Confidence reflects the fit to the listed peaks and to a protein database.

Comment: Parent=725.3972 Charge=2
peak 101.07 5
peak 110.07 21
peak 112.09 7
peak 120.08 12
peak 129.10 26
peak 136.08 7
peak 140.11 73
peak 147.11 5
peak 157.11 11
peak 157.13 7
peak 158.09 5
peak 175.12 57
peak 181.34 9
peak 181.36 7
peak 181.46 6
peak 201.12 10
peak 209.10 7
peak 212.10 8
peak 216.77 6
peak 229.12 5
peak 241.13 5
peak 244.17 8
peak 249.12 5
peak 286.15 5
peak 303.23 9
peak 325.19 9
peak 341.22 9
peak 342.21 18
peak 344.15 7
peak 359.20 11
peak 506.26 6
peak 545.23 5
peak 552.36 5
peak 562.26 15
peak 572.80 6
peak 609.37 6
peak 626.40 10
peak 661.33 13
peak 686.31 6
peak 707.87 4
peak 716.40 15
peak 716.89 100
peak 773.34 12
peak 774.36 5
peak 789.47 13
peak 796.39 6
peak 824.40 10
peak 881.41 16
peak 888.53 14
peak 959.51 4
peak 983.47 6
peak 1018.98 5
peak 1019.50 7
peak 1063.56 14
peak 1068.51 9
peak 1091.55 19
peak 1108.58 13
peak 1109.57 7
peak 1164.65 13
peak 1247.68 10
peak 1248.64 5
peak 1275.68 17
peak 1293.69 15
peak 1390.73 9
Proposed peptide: REFEVYGPIK[+56.0262]R
Match confidence: strong, 90%
PTMs: propionylation on K10; Elemental formula: C67H104N18O18; Calculated mass: 1448.7776 Da; Matched intensity: 56%; Cleavages seen: 8 of 10; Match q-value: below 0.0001; Stretches of unproven order: F3-E4, P8-I9
Explained peaks:
ion	m/z
y1 +R	175.12
y5	626.40
y6 +Y	789.47
y7 +V	888.53
y9 +FE	1164.65
y10 +E	1293.69
b2 +RE	286.15
b4 +FE	562.26
b5 +V	661.33
b6 +Y	824.40
b7 +G	881.41
b9 +PI	1091.55
b10 +K[+56.0262]	1275.68
y1-H2O	157.11
y1-NH3	158.09
y2-NH3	342.21
y4-NH3	552.36
y5-NH3	609.37
b4-NH3	545.23
a9	1063.56
a10	1247.68
precursor-H2O(2+)	716.40
precursor-NH3(2+)	716.89
internal-EV-CO	201.12
internal-EV	229.12
immonium R-NH3	112.09
immonium F	120.08
immonium Y	136.08

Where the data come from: The sample under study is from Homo sapiens. The sample: strain: U2OS; material: cells (histone gel bands from total extract). Enzyme used for proteolysis: trypsin. Acquired on Q Exactive HF with HCD.